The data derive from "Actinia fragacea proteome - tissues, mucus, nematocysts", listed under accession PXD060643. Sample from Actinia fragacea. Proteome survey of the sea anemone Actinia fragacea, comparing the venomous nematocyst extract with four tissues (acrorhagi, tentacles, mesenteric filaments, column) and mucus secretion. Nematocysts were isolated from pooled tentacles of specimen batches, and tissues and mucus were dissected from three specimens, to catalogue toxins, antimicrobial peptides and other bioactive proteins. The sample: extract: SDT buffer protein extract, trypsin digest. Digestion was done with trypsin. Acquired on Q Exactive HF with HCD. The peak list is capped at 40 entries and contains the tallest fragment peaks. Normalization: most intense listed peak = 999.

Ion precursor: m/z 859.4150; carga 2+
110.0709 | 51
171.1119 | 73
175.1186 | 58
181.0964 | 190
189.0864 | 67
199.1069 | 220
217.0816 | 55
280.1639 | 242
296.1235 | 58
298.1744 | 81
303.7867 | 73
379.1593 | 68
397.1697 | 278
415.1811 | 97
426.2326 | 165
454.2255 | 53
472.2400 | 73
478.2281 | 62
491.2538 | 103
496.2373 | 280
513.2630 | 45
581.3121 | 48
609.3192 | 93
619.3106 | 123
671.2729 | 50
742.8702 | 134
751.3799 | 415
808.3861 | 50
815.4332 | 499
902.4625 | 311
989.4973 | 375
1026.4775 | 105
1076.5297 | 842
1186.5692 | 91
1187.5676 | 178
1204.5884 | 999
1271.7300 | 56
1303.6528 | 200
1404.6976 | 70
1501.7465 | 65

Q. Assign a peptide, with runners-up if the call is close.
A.
1. DTPTVQSSSPVQNTTR: secure, 99%

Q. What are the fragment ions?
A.
y11	1204.5884
y10	1076.5297
y7	815.4332
y14(2+)	751.3799
y9	989.4973
y8	902.4625
b5-H2O	496.2373
b4-H2O	397.1697
int(PTV-H2O)	280.1639
int(TP)	199.1069
y12	1303.6528
int(TP-H2O)	181.0964
y11-NH3	1187.5676
int(PTVQ)	426.2326
y14-NH3(2+)	742.8702
y5	619.3106
y4	491.2538
b4	415.1811
y11-H2O	1186.5692
int(PTV)	298.1744
int(TP-CO)	171.1119
y13	1404.6976
a2	189.0864
y14	1501.7465
y1	175.1186
b3-H2O	296.1235
b2	217.0816
int(PTVQS)	513.2630

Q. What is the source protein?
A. Arf-GAP domain and FG repeat-containing protein 1-like (LOC116303489, A0A6P8IRM5, Actinia tenebrosa), residues 156 to 171.

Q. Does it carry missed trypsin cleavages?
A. Count: 0.